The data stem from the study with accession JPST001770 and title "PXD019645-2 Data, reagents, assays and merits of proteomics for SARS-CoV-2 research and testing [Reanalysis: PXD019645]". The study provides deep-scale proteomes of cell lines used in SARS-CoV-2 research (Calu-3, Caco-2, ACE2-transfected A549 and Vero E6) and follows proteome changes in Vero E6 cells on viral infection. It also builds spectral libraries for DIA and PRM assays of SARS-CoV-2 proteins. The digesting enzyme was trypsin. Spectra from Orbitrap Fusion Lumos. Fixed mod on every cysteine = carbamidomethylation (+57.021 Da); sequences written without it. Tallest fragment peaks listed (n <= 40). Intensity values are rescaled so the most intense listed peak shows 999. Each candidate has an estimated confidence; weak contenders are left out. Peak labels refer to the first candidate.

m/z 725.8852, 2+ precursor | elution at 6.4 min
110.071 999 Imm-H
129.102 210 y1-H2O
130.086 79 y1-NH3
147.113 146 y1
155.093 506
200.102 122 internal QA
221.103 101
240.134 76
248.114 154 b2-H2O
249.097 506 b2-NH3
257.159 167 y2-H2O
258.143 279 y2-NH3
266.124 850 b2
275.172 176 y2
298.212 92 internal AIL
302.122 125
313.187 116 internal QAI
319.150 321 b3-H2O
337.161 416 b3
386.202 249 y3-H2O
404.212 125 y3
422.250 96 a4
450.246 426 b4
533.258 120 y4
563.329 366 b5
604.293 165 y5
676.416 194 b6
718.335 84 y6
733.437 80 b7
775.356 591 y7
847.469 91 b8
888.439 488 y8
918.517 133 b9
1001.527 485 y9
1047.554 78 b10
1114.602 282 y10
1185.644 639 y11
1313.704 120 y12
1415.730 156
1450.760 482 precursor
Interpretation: HQAILLGNAEEQK (prob. 0.99)
Chemical formula: C62H103N19O21; Monoisotopic mass: 1449.7576 Da; Precursor error: -1.2 ppm; Explained intensity: 91%; Cleavages seen: 12 of 12; Stretches of unproven order: none